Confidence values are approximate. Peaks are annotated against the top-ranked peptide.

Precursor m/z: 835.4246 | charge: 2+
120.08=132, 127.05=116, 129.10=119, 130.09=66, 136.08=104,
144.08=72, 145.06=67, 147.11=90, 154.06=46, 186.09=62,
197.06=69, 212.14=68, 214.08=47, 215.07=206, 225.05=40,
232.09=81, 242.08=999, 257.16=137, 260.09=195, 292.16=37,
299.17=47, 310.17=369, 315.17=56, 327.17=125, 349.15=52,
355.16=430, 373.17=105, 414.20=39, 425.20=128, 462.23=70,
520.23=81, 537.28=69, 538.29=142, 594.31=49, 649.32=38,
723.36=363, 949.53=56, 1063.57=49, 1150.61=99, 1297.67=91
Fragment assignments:
147.11 → y1 +K
310.17 → y2 +Y
425.20 → y3 +D
538.29 → y4 +L
723.36 → y6 +GQ
949.53 → y8 +LI
1063.57 → y9 +N
1150.61 → y10 +S
1297.67 → y11 +F
260.09 → b2 +[Carbamidomethyl]-DS
373.17 → b3 +I
520.23 → b4 +F
129.10 → y1-H2O
130.09 → y1-NH3
292.16 → y2-H2O
649.32 → y5-NH3
242.08 → b2-H2O
355.16 → b3-H2O
145.06 → a1
232.09 → a2
186.09 → internal GQ
299.17 → internal IGQ
315.17 → internal SNL
349.15 → internal FSN
414.20 → internal GQLD
462.23 → internal IFSN
120.08 → imm. F
136.08 → imm. Y
Ranking:
1) [Carbamidomethyl]-DSIFSNLIGQLDYK, probability 0.65
Precursor neutral mass: 1668.835 Da

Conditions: Sample details: genotype: wild type. Peptides were generated by digestion with trypsin. How were the ions fragmented? By HCD.